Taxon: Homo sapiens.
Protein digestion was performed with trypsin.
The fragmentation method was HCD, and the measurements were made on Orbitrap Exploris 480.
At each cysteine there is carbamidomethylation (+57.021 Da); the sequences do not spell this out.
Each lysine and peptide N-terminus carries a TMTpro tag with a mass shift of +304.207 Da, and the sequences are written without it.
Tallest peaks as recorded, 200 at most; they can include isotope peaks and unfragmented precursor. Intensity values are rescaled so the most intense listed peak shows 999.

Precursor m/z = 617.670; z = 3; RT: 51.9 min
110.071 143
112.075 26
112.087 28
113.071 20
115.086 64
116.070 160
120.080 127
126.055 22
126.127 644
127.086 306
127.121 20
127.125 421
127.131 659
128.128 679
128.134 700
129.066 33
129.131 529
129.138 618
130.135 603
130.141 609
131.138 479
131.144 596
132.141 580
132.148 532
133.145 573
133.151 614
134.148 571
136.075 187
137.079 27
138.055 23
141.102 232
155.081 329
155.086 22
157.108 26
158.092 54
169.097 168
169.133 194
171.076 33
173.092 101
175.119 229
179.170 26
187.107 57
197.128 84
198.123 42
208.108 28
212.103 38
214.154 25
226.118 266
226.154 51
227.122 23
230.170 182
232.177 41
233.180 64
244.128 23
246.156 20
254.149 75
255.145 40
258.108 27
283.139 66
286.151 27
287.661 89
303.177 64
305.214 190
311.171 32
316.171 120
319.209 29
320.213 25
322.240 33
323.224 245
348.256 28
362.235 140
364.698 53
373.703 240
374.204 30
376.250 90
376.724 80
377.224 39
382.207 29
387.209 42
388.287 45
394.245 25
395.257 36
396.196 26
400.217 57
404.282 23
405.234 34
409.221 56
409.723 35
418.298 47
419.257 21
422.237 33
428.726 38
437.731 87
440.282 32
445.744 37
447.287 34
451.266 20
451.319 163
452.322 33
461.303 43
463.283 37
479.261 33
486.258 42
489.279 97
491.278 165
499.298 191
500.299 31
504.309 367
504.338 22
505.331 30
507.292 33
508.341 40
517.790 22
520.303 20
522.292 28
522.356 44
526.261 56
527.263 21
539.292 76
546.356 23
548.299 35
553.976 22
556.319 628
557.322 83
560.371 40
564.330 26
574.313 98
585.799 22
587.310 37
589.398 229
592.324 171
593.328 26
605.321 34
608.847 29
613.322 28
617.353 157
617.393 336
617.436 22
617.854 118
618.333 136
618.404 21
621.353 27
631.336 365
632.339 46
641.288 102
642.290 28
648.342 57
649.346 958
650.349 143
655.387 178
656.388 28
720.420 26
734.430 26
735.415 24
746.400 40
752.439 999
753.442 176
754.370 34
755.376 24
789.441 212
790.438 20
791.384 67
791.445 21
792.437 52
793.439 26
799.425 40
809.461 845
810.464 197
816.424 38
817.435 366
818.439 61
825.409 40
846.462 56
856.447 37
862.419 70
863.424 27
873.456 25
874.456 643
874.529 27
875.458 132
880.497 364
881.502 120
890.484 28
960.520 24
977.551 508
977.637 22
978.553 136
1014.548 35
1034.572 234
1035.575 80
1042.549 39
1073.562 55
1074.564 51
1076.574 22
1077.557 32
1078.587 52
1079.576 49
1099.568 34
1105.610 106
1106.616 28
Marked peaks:
112.09 → immonium R-NH3
126.13 → tag reporter
127.09 → GP-CO internal
127.12 → tag reporter
127.13 → tag reporter
127.13 → tag reporter
128.13 → tag reporter
128.13 → tag reporter
129.07 → AG internal
129.13 → tag reporter
129.14 → tag reporter
130.14 → tag reporter
130.14 → tag reporter
131.14 → tag reporter
131.14 → tag reporter
132.14 → tag reporter
132.15 → tag reporter
133.15 → tag reporter
133.15 → tag reporter
134.15 → tag reporter
141.10 → PA-CO internal
155.08 → GP internal
157.11 → y_1-H2O
158.09 → y_1-NH3
169.10 → PA internal
169.13 → PV-CO internal
175.12 → y_1
197.13 → PV internal
226.12 → GPA internal
227.12 → GPA internal+i
246.16 → y_2
254.15 → GPV internal
283.14 → GPAG internal
286.15 → y_3-NH3
303.18 → y_3
305.21 → whole tag
311.17 → GPVG internal
362.24 → b_1
376.72 → y_8^2
377.22 → y_8^2+i
405.23 → y_9^2
422.24 → PAGPV internal
463.28 → a_2
479.26 → PAGPVG internal
489.28 → y_11^2
491.28 → b_2
499.30 → y_5
500.30 → y_5+i
507.29 → PVGPVG internal
517.79 → y_12^2
539.29 → y_6-NH3
556.32 → y_6
557.32 → y_6+i
564.33 → a_3
574.31 → b_3-H2O
592.32 → b_3
593.33 → b_3+i
621.35 → a_4
631.34 → b_4-H2O
632.34 → b_4-H2O+i
649.35 → b_4
650.35 → b_4+i
655.39 → y_7
656.39 → y_7+i
735.42 → y_8-NH3
746.40 → b_5
752.44 → y_8
753.44 → y_8+i
789.44 → a_6
790.44 → a_6+i
792.44 → y_9-NH3
793.44 → y_9-NH3+i
799.43 → b_6-H2O
809.46 → y_9
810.46 → y_9+i
817.44 → b_6
818.44 → b_6+i
846.46 → a_7
856.45 → b_7-H2O
874.46 → b_7
875.46 → b_7+i
880.50 → y_10
881.50 → y_10+i
960.52 → y_11-NH3
977.55 → y_11
978.55 → y_11+i
1014.55 → a_9
1034.57 → y_12
1035.58 → y_12+i
1042.55 → b_9
1099.57 → b_10
1105.61 → y_13
1106.62 → y_13+i
Best candidate: GETGPAGPAGPVGPVGAR
Estimated confidence: very strong, 99%
Could also be: none
Mods: only the fixed ones
Cleavages seen: 16 of 17
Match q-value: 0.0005
Protein match: Collagen alpha-1(I) chain (COL1A1, P02452)
Location: 1067-1084